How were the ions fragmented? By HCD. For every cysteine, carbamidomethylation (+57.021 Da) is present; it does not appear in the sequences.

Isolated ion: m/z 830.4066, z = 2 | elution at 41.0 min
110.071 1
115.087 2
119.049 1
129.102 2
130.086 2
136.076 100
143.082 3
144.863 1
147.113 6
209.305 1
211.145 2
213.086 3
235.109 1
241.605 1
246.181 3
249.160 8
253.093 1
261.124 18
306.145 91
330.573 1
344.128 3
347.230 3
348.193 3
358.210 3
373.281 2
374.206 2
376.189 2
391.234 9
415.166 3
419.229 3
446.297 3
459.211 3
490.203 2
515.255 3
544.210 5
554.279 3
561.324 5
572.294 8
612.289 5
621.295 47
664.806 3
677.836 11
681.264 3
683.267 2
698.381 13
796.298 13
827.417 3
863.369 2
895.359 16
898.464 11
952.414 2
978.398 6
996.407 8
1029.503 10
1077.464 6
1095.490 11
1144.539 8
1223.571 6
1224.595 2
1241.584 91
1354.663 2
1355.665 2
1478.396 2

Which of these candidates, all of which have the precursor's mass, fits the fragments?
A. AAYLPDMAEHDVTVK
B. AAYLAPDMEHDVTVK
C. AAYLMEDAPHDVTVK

Answer: A

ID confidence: secure
Fragment matches:
110.071 Imm-H
115.087 a2
129.102 y1-H2O
130.086 y1-NH3
136.076 Imm-Y
143.082 b2
147.113 y1
211.145 internal LP
213.086 internal PD
235.109 internal AY
246.181 y2
253.093 internal HD
306.145 b3
344.128 internal PDM
347.230 y3
348.193 internal AYL
374.206 internal YLP
391.234 a4
415.166 internal PDMA
419.229 b4
446.297 y4
515.255 y9^2
544.210 internal PDMAE
561.324 y5
612.289 y11-H2O^2
621.295 y11^2
677.836 y12^2
681.264 internal PDMAEH
698.381 y6
898.464 y8
1029.503 y9
1144.539 y10
1223.571 y11-H2O
1241.584 y11
1354.663 y12
1355.665 y12 isotope